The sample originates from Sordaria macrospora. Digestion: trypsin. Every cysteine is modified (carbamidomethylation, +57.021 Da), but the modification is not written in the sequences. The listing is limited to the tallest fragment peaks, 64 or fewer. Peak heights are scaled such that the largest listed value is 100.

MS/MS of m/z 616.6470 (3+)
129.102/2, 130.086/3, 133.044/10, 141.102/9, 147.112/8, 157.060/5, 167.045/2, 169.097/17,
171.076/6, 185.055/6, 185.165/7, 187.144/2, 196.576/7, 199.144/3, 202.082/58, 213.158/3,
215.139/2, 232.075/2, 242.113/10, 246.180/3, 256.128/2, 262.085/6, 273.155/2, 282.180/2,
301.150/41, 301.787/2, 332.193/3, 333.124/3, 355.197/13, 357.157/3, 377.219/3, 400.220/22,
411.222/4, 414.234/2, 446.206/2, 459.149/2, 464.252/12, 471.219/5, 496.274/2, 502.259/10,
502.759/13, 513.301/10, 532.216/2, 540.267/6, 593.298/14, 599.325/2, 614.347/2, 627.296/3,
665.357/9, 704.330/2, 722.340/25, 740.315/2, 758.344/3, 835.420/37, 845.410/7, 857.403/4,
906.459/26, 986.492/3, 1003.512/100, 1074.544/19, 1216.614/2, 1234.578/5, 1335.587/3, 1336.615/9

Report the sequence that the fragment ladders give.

At charge 3+, a precursor m/z of 616.6470 gives a neutral mass of 1846.919 Da.

Reading the y ions from the C-terminus, with water plus a proton (19.018) as the start:
y1 147.112: +128.094 = K
y2 246.180: +99.068 = V
y3 377.219: +131.039 = M
y4 464.252: +87.033 = S
y5 593.298: +129.046 = E
y6 722.340: +129.042 = E
y7 835.420: +113.080 = L/I
y8 906.459: +71.039 = A
y9 1003.512: +97.053 = P
y10 1074.544: +71.032 = A
y11 1234.578: +160.034 = C(+57.02)
The whole peptide (MH+) lies 613.35 above the last y ion, matching residues left unassigned

b-ion series, N-terminus onward, starting at 1.007 (a proton):
b2 202.082: +201.075 = a mass that would fit N + S
b3 301.150: +99.068 = V
b4 400.220: +99.070 = V
b5 513.301: +113.081 = L/I
b6 614.347: +101.046 = T
b8 845.410: +231.063 = a mass that would fit A + C(+57.02)

These steps get as far as <201.075>VVLTCAPALEESMVK, leaving the gaps open. Mass does not tell L from I, so L stands for either.

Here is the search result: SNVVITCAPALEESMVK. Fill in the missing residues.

Gap 201.075 -> SN (201.075)
The peptide's calculated mass is 1846.917 Da.

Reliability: near certain
Peaks accounted for:
- y_1, 147.112
- y_2, 246.180
- y_3, 377.219
- y_4, 464.252
- y_5, 593.298
- y_6, 722.340
- y_7, 835.420
- y_8, 906.459
- y_9, 1003.512
- y_9++, 502.259
- y_10, 1074.544
- y_11, 1234.578
- b_2, 202.082
- b_3, 301.150
- b_4, 400.220
- b_5, 513.301
- b_6, 614.347
- b_8, 845.410
- y_1-H2O, 129.102
- y_1-NH3, 130.086
- y_6-H2O, 704.330
- y_9-NH3, 986.492
- b_2-NH3, 185.055
- b_5-NH3, 496.274
- a_3, 273.155
- AP-CO internal, 141.102
- AP internal, 169.097
- VI-CO internal, 185.165
- IT-CO internal, 187.144
- VV internal, 199.144
- VI internal, 213.158
- IT internal, 215.139
- CA internal, 232.075
- TC internal, 262.085
- PAL internal, 282.180
- TCA internal, 333.124
- PALE internal, 411.222
- ITCA internal, 446.206
- PALEE internal, 540.267
- PALEES internal, 627.296
- immonium C(cam), 133.044